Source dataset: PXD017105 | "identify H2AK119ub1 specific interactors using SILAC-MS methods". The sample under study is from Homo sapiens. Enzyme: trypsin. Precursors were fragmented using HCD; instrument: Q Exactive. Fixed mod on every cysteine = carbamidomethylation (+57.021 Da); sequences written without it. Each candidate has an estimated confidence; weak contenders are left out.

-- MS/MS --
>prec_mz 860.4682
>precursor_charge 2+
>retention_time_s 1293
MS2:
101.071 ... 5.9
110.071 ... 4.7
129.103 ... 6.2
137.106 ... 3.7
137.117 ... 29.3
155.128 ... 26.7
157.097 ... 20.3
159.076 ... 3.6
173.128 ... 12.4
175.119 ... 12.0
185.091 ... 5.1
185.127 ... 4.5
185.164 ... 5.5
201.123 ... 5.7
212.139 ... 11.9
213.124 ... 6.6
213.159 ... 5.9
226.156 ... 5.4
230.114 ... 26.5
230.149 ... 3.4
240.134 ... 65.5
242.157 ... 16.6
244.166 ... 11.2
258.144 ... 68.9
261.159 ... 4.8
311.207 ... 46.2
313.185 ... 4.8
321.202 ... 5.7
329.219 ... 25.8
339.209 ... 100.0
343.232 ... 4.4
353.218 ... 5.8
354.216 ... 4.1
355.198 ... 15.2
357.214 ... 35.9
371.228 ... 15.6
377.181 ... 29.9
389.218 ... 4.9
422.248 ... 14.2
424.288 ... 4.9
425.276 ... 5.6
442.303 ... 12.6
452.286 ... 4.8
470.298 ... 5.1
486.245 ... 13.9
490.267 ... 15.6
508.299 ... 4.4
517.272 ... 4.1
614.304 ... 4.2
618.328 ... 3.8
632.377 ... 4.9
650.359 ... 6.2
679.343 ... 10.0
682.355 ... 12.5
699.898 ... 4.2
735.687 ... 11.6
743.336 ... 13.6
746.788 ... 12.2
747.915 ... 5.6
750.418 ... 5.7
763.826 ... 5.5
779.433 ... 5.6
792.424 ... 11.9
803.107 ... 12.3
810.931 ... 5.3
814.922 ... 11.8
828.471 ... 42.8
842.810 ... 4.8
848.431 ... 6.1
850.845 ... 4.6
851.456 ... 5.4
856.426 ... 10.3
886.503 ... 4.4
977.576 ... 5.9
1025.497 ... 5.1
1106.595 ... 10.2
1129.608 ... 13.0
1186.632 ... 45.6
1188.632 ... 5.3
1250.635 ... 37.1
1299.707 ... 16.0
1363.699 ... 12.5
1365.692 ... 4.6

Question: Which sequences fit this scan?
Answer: VGTVIGSNK[Label:13C(6)15N(2)]LEQM[Oxidation]PSK[Label:13C(6)15N(2)] (prob. 0.98)

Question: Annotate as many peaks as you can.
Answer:
339.209 y3
258.144 b3
240.134 b3-H2O
1186.632 y11-CH4SO
828.471 parent-CH4SO++
1250.635 y11
357.214 b4
137.117 y1-H2O
155.128 y1
329.219 a4
157.097 b2
242.157 y2
371.228 int(GTVI)
422.248 y4-CH4SO
486.245 y4
743.336 y6
1129.608 y10-CH4SO
442.303 a5
682.355 y12++
1363.699 y12
173.128 int(TV-CO)
856.426 y7
1106.595 y9
679.343 y6-CH4SO
129.103 a2
650.359 y12-CH4SO++
977.576 b10
101.071 Imm-Q
213.159 int(VI)
201.123 int(TV)
321.202 y3-H2O
185.164 int(VI-CO)
851.456 parent-H2O++
810.931 y15++
470.298 b5
185.091 int(PS)
452.286 b5-H2O
614.304 y5
159.076 int(GT)
230.149 a3